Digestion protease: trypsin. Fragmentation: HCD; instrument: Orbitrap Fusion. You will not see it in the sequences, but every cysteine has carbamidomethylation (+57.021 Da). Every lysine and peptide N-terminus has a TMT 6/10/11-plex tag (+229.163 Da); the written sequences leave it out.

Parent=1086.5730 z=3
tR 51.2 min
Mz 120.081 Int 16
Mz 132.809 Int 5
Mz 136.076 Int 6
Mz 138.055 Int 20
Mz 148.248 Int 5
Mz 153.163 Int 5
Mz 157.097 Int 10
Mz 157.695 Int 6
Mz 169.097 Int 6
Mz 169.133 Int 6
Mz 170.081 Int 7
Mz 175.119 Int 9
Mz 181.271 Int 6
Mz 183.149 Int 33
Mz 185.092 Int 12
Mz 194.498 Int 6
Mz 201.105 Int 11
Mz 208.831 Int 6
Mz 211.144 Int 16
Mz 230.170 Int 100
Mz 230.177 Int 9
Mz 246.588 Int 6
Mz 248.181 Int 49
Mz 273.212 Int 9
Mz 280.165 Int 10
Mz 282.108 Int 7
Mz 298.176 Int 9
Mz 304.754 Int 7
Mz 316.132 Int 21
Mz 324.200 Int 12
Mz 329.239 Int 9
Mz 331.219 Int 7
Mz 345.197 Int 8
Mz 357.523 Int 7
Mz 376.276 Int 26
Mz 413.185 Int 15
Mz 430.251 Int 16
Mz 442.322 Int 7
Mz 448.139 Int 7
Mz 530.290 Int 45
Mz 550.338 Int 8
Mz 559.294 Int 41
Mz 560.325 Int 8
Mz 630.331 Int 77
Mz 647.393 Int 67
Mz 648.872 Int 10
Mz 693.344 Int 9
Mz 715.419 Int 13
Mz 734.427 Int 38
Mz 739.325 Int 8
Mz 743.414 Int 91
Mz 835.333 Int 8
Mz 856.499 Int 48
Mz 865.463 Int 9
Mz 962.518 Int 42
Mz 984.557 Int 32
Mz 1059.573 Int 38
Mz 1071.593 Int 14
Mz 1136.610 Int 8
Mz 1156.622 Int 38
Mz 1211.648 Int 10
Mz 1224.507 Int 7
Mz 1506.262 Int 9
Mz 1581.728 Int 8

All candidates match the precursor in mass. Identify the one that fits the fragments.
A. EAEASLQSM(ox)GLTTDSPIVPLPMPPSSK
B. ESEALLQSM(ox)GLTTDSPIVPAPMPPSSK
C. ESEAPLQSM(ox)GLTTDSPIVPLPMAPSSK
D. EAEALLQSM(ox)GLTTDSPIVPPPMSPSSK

Option D. The b and y ions that match come to 7 for A, 4 for B, 4 for C and 17 for D.

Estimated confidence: almost certain
What each peak is: 230.170 (intact tag), 743.414 (b5), 630.331 (b4), 647.393 (y4), 856.499 (b6), 530.290 (y8++), 962.518 (y7), 559.294 (b3), 734.427 (y5), 1059.573 (y8), 1156.622 (y9), 183.149 (int. PI-CO), 984.557 (b7), 376.276 (y1), 316.132 (int. PMS), 430.251 (b2), 211.144 (int. PI), 413.185 (int. PPMS), 1071.593 (b8), 715.419 (a5), 185.092 (int. SP), 324.200 (y4++), 280.165 (int. SPI-H2O), 1211.648 (b10-CH4SO), 157.097 (int. SP-CO), 298.176 (int. SPI), 865.463 (y6), 550.338 (y3), 331.219 (a1)